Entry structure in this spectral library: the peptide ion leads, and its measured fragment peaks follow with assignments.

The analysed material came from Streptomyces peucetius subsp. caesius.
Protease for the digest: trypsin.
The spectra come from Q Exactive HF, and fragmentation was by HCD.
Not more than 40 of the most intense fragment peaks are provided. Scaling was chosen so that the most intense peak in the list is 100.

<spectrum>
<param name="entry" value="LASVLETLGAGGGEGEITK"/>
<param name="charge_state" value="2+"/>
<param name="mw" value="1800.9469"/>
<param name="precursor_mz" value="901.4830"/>
<productMz>129.1024 143.1178 147.1121 157.1339 159.1129 175.1190 185.1286 213.0871 213.1605 240.1341 243.1342 248.1606 254.1502 258.1447 272.1603 282.1818 325.2247 326.1723 343.2361 353.2187 361.2460 371.2320 411.2232 494.2596 547.3093 597.2241 607.3457 625.3506 696.3872 728.3176 733.3718 790.3940 847.4158 918.4528 975.4741 1088.5582 1189.6072 1300.6406 1318.6492 1431.7350</productMz>
<intensity>9 7 7 10 9 12 16 7 9 9 12 15 38 7 20 8 11 9 13 24 11 14 9 8 24 7 12 7 10 8 10 17 46 28 100 31 39 8 27 18</intensity>
<ion>"y(1)-H2O" "" "y(1)" "a(2)" "" "" "b(2)" "" "internal-VL" "internal-ASV-H2O" "internal-LE" "y(2)" "b(3)-H2O" "internal-ASV" "b(3)" "" "" "" "y(3)-H2O" "b(4)-H2O" "y(3)" "b(4)" "" "" "y(5)" "" "" "" "b(7)-H2O" "" "y(7)" "y(8)" "y(9)" "y(10)" "y(11)" "y(12)" "y(13)" "y(14)-H2O" "y(14)" "y(15)"</ion>
</spectrum>
Est. probability: 99%

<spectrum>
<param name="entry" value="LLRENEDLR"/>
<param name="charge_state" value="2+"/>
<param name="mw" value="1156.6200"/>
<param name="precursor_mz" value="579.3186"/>
<productMz>84.0816 86.0971 93.8713 96.7116 110.0720 112.0874 115.0869 129.1027 136.0758 156.1129 157.1086 158.0930 175.1191 199.1813 201.1248 226.1434 226.1669 227.1149 253.1665 271.1782 284.1356 288.2032 301.5146 336.7294 383.2761 403.2348 435.7210 570.3152 570.8080 627.2430 646.3139 743.4127 755.4062 757.3495 775.3651 798.4526 870.4336 913.5093 983.5258 1027.5115</productMz>
<intensity>4 16 2 3 6 3 3 6 2 2 2 6 26 6 2 2 5 3 4 5 3 100 2 2 2 2 2 2 2 3 3 4 5 2 5 7 63 2 3 2</intensity>
<ion>"" "L/I immonium" "" "" "" "R-NH3 immonium" "" "" "" "" "y(1)-H2O" "y(1)-NH3" "y(1)" "a(2)" "" "" "" "" "" "y(2)-NH3" "" "y(2)" "" "" "b(3)" "y(3)" "b(7)²⁺" "parent-H2O²⁺" "parent-NH3²⁺" "" "y(5)" "" "b(6)" "y(6)-H2O" "y(6)" "" "b(7)" "" "b(8)" "y(8)-NH3"</ion>
</spectrum>
Est. probability: 99%

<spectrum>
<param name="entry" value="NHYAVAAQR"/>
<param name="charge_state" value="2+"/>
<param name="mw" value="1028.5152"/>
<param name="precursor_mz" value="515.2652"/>
<productMz>72.0817 79.5595 84.0449 84.0814 110.0719 113.3300 129.1024 148.5378 166.7864 170.7709 171.1504 175.1200 179.0933 224.1152 226.0390 235.0823 235.1052 252.1093 290.2365 301.4997 398.1512 415.1745 445.2526 489.2338 489.7352 498.2452 498.7397 499.0848 544.3206 615.3558 657.3325 658.3342 778.4217</productMz>
<intensity>23 8 10 18 42 8 20 9 8 8 17 30 10 11 23 100 10 83 10 13 11 21 16 15 20 15 9 9 11 77 15 16 83</intensity>
<ion>"V immonium" "" "Q-NH3 immonium" "" "H immonium" "" "" "" "" "" "" "y(1)" "" "a(2)" "" "b(2)-NH3" "" "b(2)" "" "" "" "b(3)" "y(4)" "" "" "" "" "" "y(5)" "y(6)" "" "" "y(7)"</ion>
</spectrum>
Est. probability: 99%